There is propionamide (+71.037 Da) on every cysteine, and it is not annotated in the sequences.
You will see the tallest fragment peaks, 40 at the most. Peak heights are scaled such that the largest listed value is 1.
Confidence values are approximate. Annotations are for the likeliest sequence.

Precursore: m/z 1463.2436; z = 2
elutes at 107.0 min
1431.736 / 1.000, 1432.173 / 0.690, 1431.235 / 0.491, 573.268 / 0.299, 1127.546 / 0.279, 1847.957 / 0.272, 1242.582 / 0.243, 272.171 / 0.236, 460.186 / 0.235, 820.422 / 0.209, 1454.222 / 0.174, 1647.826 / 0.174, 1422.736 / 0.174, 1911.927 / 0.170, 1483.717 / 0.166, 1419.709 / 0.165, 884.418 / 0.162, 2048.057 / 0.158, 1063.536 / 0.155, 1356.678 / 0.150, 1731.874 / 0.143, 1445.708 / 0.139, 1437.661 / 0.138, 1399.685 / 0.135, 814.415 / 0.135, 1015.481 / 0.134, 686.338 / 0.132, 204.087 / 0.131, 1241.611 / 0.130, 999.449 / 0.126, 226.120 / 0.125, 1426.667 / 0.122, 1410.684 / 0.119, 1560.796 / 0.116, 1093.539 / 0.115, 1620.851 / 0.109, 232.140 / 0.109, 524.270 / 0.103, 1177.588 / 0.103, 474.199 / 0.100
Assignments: 1431.736 = precursor-CH4SO++ M+1, 1431.235 = precursor-CH4SO++, 573.268 = b5, 1127.546 = y9, 1242.582 = y10, 460.186 = b4, 820.422 = y7-CH4SO, 1454.222 = precursor-H2O++, 1647.826 = y14-CH4SO, 1911.927 = y16, 1483.717 = y12, 1419.709 = y12-CH4SO, 884.418 = y7, 2048.057 = y18-CH4SO, 814.415 = b7, 999.449 = y8, 474.199 = internal-DNMI
Sequence: VDNMIIQSISLLDQLDKDINTFSM[Oxidation]R
Confidence: 0.90
Mods: oxidation on M24
Chemical formula: C125H209N33O43S2
Calculated mass: 2924.4623 Da
Error: +3.5 ppm
Explained intensity: 53%
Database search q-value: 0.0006
Source protein: Nucleolar protein 56 (NOP56, O00567)
Location: 164-188
Measured neutral mass: 2924.473 Da

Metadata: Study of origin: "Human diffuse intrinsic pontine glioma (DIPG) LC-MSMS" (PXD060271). Species of origin: Homo sapiens. Proteolytic enzyme: trypsin. Fragment spectra were generated by HCD and measured on Q Exactive HF.